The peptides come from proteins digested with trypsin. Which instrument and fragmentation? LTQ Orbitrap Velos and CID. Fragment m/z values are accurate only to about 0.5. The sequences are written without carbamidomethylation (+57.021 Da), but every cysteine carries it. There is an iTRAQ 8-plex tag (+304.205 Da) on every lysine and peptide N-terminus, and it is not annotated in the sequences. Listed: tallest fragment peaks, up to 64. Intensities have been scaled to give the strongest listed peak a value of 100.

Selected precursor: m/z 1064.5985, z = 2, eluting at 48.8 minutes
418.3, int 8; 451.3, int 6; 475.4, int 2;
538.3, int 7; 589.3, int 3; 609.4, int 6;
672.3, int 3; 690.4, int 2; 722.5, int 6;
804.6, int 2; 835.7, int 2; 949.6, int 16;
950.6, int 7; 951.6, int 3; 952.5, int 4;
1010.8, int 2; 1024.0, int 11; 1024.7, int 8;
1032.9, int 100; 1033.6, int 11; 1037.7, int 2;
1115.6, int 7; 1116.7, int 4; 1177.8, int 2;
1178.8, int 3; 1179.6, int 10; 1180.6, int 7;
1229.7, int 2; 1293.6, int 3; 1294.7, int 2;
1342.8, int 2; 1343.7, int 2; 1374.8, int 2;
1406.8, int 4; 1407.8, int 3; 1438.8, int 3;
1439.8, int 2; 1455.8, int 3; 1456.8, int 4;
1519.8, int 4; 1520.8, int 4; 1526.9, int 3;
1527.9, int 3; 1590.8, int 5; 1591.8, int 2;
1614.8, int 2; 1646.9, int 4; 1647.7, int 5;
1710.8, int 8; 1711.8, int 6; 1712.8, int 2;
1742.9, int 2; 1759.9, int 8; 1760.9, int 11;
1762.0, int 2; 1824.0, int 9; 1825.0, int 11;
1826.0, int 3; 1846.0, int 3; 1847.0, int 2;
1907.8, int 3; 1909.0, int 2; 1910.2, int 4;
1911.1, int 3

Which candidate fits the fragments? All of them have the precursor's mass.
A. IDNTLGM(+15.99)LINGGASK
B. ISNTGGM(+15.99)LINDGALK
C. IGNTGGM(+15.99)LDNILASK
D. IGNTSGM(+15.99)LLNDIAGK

It's C: IGNTGGM(+15.99)LDNILASK. Series b and y, matched ions: 11 for A, 4 for B, 20 for C and 8 for D.

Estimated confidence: 99%
Identified fragments: 949.6 y6; 1179.6 b9; 418.3 b1; 1710.8 y14; 538.3 y2; 1180.6 b9 isotope; 950.6 y6 isotope; 609.4 y3; 1711.8 y14 isotope; 451.3 y1; 722.5 y4; 1590.8 b13; 1519.8 b12; 1520.8 b12 isotope; 1406.8 b11; 1407.8 b11 isotope; 672.3 b4-H2O; 1438.8 y11; 1293.6 b10; 1591.8 b13 isotope; 475.4 b2; 1439.8 y11 isotope; 1177.8 y8; 690.4 b4; 1294.7 b10 isotope